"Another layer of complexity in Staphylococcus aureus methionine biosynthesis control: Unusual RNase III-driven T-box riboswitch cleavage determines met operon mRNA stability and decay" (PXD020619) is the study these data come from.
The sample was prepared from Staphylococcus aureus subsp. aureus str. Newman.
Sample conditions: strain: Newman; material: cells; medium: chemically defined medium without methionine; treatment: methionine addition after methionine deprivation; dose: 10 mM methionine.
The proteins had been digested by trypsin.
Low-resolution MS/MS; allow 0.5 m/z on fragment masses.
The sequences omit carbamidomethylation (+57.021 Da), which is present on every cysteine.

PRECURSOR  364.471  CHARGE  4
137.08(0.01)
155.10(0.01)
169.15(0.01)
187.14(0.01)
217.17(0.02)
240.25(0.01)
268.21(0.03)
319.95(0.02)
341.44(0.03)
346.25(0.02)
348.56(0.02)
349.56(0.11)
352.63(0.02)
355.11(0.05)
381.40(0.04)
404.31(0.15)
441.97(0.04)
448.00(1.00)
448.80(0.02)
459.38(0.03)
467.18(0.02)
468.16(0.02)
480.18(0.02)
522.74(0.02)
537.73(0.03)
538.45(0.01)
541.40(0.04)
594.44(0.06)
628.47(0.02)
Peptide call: LMR(+10)PSK(+8)DEVLIK(+8)
Chance of being right: 99%
Lower-ranked matches: none in contention
Molecular formula: C45[13C]18H113N9[15N]8O18S | Intensity explained: 70% | Protein: Uncharacterized protein (NWMN_0575, A0A0H3K6J3) | Protein positions: 202-213 | Observed mass: 1453.855 Da
Ions assigned:
268.21  y2
381.40  y3
404.31  y10(3+)
448.00  y11(3+)
522.74  y9(2+)
537.73  b9(2+)
594.44  b10(2+)